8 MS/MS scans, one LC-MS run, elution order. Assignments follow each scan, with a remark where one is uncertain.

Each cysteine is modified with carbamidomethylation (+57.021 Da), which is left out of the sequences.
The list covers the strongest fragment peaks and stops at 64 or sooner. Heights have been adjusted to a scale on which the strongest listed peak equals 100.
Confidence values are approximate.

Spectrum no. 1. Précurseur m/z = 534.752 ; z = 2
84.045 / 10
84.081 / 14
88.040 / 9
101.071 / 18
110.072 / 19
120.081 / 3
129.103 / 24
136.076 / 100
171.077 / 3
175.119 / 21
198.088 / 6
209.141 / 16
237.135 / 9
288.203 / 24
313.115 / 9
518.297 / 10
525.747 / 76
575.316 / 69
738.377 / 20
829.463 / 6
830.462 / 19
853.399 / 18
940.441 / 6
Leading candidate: QSDYGTQ(+0.98)LR
Estimated confidence: very strong
Not ruled out: none in contention
Modifications: deamidation on Q7
Bond coverage: 7 of 8
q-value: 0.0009
Residues the ladder does not order: T6-Q7
Fragment annotation:
84.045 / 10 [immonium Q-NH3]
84.081 / 14 [unassigned]
88.040 / 9 [immonium D]
101.071 / 18 [a_1+]
110.072 / 19 [unassigned]
120.081 / 3 [unassigned]
129.103 / 24 [unassigned]
136.076 / 100 [immonium Y]
171.077 / 3 [unassigned]
175.119 / 21 [y_1+]
198.088 / 6 [b_2-H2O+]
209.141 / 16 [unassigned]
237.135 / 9 [unassigned]
288.203 / 24 [y_2+]
313.115 / 9 [b_3-H2O+]
518.297 / 10 [y_4+]
525.747 / 76 [p-H2O++]
575.316 / 69 [y_5+]
738.377 / 20 [y_6+]
829.463 / 6 [unassigned]
830.462 / 19 [unassigned]
853.399 / 18 [y_7+]
940.441 / 6 [y_8+]

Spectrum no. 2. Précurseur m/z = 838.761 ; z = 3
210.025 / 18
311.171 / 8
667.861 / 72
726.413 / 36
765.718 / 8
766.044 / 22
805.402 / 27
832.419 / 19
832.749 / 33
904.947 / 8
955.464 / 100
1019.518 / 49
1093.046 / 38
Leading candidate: VTQFKTEETDGYRAVQVTVGER as its M+1 isotope
Estimated confidence: weak
Not ruled out: none in contention
Fragment annotation:
210.025 / 18 [unassigned]
311.171 / 8 [b_3-H2O+]
667.861 / 72 [y_12++]
726.413 / 36 [unassigned]
765.718 / 8 [unassigned]
766.044 / 22 [unassigned]
805.402 / 27 [y_21+++]
832.419 / 19 [p-H2O+++]
832.749 / 33 [p-NH3+++]
904.947 / 8 [y_16++]
955.464 / 100 [y_17++]
1019.518 / 49 [y_18++]
1093.046 / 38 [y_19++]

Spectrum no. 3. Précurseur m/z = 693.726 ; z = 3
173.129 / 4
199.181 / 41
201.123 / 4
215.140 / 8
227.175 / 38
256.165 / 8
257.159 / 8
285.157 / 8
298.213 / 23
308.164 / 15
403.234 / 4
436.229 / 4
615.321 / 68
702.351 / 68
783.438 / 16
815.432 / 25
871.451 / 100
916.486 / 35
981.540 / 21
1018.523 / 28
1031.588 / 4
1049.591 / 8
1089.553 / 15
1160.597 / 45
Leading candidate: GAGVLPKPDLTITISPQASGR as its M+1 isotope
Estimated confidence: strong
Not ruled out: none in contention
Modifications: none
Bond coverage: 6 of 20
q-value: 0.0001
Residues the ladder does not order: G1-V4, L5-T11, P16-R21
Fragment annotation:
173.129 / 4 [int IS-CO]
199.181 / 41 [unassigned]
201.123 / 4 [int IS]
215.140 / 8 [int LT]
227.175 / 38 [unassigned]
256.165 / 8 [unassigned]
257.159 / 8 [a_4+]
285.157 / 8 [b_4+]
298.213 / 23 [unassigned]
308.164 / 15 [y_6++]
403.234 / 4 [unassigned]
436.229 / 4 [unassigned]
615.321 / 68 [y_6+]
702.351 / 68 [y_7+]
783.438 / 16 [y_15-H2O++]
815.432 / 25 [y_8+]
871.451 / 100 [unassigned]
916.486 / 35 [y_9+]
981.540 / 21 [unassigned]
1018.523 / 28 [unassigned]
1031.588 / 4 [b_11-H2O+]
1049.591 / 8 [b_11+]
1089.553 / 15 [unassigned]
1160.597 / 45 [unassigned]

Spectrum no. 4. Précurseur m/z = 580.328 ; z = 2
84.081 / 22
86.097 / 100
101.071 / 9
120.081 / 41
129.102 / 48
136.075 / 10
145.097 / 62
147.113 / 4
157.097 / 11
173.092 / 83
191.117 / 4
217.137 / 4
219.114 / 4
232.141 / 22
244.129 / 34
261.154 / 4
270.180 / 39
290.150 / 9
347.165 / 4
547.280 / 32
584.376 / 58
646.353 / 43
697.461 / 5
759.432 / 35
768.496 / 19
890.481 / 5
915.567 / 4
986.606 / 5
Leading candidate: GVLMLVSLN(+0.98)GR
Estimated confidence: moderate
Not ruled out: GVLMLVSIN(+0.98)GR (very weak)
The sequence fits with Ile and with Leu.
Fragment annotation, taking the likeliest candidate:
84.081 / 22 [unassigned]
86.097 / 100 [immonium L/I]
101.071 / 9 [unassigned]
120.081 / 41 [unassigned]
129.102 / 48 [a_2+]
136.075 / 10 [unassigned]
145.097 / 62 [unassigned]
147.113 / 4 [unassigned]
157.097 / 11 [b_2+]
173.092 / 83 [unassigned]
191.117 / 4 [unassigned]
217.137 / 4 [unassigned]
219.114 / 4 [unassigned]
232.141 / 22 [y_2+]
244.129 / 34 [unassigned]
261.154 / 4 [unassigned]
270.180 / 39 [b_3+]
290.150 / 9 [unassigned]
347.165 / 4 [y_3+]
547.280 / 32 [y_5+]
584.376 / 58 [unassigned]
646.353 / 43 [y_6+]
697.461 / 5 [unassigned]
759.432 / 35 [y_7+]
768.496 / 19 [unassigned]
890.481 / 5 [y_8+]
915.567 / 4 [unassigned]
986.606 / 5 [unassigned]

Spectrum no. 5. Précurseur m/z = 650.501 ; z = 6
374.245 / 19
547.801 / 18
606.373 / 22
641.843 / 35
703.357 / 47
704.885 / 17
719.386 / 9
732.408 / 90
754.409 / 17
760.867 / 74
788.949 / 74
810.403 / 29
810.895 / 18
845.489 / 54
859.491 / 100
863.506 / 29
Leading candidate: LKGHGIPVYELNSVSELEFYVDGADESDAHLHLIK as its M+3 isotope
Estimated confidence: weak
Not ruled out: none in contention
Fragment annotation:
374.245 / 19 [unassigned]
547.801 / 18 [b_10++]
606.373 / 22 [b_6+]
641.843 / 35 [unassigned]
703.357 / 47 [y_13++]
704.885 / 17 [b_13++]
719.386 / 9 [unassigned]
732.408 / 90 [unassigned]
754.409 / 17 [b_14++]
760.867 / 74 [y_14++]
788.949 / 74 [unassigned]
810.403 / 29 [y_15++]
810.895 / 18 [unassigned]
845.489 / 54 [unassigned]
859.491 / 100 [unassigned]
863.506 / 29 [unassigned]

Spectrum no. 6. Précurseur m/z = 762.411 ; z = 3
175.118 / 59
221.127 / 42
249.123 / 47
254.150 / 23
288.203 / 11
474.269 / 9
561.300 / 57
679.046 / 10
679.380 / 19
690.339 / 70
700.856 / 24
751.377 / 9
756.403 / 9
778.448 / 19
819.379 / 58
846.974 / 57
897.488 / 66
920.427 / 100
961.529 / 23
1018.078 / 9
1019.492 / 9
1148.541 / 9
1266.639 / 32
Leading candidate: TFIQTHQLDAVVCIAAALRR as its M+2 isotope
Estimated confidence: strong
Not ruled out: none in contention
Modifications: only the fixed ones
Bond coverage: 6 of 19
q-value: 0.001
Residues the ladder does not order: T1-F2, Q7-R19
Fragment annotation:
175.118 / 59 [y_1+]
221.127 / 42 [a_2+]
249.123 / 47 [b_2+]
254.150 / 23 [unassigned]
288.203 / 11 [unassigned]
474.269 / 9 [unassigned]
561.300 / 57 [unassigned]
679.046 / 10 [y_18+++]
679.380 / 19 [y_18+++ M+1]
690.339 / 70 [unassigned]
700.856 / 24 [unassigned]
751.377 / 9 [unassigned]
756.403 / 9 [unassigned]
778.448 / 19 [y_14++]
819.379 / 58 [unassigned]
846.974 / 57 [y_15++]
897.488 / 66 [y_16++]
920.427 / 100 [unassigned]
961.529 / 23 [y_17++]
1018.078 / 9 [y_18++]
1019.492 / 9 [unassigned]
1148.541 / 9 [unassigned]
1266.639 / 32 [unassigned]

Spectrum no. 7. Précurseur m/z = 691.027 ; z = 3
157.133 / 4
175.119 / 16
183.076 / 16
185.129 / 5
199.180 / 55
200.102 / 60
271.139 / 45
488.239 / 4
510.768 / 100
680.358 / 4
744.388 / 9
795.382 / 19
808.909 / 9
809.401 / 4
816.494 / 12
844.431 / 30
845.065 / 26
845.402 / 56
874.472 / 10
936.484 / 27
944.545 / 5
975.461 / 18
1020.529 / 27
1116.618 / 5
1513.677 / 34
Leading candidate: AQALAEIEQ(+0.98)ELNSAKDALR
Estimated confidence: moderate
Not ruled out: none in contention
Fragment annotation:
157.133 / 4 [unassigned]
175.119 / 16 [y_1+]
183.076 / 16 [b_2-NH3+]
185.129 / 5 [unassigned]
199.180 / 55 [unassigned]
200.102 / 60 [b_2+]
271.139 / 45 [b_3+]
488.239 / 4 [unassigned]
510.768 / 100 [unassigned]
680.358 / 4 [b_7-NH3+]
744.388 / 9 [y_13++]
795.382 / 19 [unassigned]
808.909 / 9 [y_14++]
809.401 / 4 [b_8-NH3+]
816.494 / 12 [unassigned]
844.431 / 30 [y_15++]
845.065 / 26 [unassigned]
845.402 / 56 [unassigned]
874.472 / 10 [y_8+]
936.484 / 27 [y_17++]
944.545 / 5 [unassigned]
975.461 / 18 [unassigned]
1020.529 / 27 [unassigned]
1116.618 / 5 [unassigned]
1513.677 / 34 [unassigned]

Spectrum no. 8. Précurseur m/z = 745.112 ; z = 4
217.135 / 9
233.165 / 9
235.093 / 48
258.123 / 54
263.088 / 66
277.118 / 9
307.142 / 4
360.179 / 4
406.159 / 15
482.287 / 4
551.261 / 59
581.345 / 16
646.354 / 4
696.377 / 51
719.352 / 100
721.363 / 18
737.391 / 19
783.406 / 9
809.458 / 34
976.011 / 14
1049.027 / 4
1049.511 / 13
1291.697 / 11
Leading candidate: MMIFEEVWGYHFDPGTNLIDVHIGR as its M+1 isotope
Estimated confidence: strong
Not ruled out: none in contention
Modifications: none
Bond coverage: 7 of 24
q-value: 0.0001
Residues the ladder does not order: I3-V7, W8-D13, P14-L18, H22-R25
Fragment annotation:
217.135 / 9 [unassigned]
233.165 / 9 [unassigned]
235.093 / 48 [a_2+]
258.123 / 54 [unassigned]
263.088 / 66 [b_2+]
277.118 / 9 [int FE]
307.142 / 4 [unassigned]
360.179 / 4 [unassigned]
406.159 / 15 [int FEE]
482.287 / 4 [y_4+]
551.261 / 59 [unassigned]
581.345 / 16 [y_5+]
646.354 / 4 [y_12++]
696.377 / 51 [y_6+]
719.352 / 100 [unassigned]
721.363 / 18 [unassigned]
737.391 / 19 [unassigned]
783.406 / 9 [unassigned]
809.458 / 34 [y_7+]
976.011 / 14 [unassigned]
1049.027 / 4 [y_18++]
1049.511 / 13 [unassigned]
1291.697 / 11 [y_12+]

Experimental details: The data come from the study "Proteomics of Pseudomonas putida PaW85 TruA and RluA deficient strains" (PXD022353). The sample derives from Pseudomonas putida KT2440. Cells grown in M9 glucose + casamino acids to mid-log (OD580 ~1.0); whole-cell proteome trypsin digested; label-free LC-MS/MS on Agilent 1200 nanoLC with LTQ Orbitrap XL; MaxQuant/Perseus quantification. Conditions of this sample: strain: PaW85 (KT2440 isogenic); material: whole cells; genotype: rluA deletion; medium: M9 glucose + casamino acids; time: mid-log phase. Protease used: trypsin. The data come from LTQ Orbitrap XL.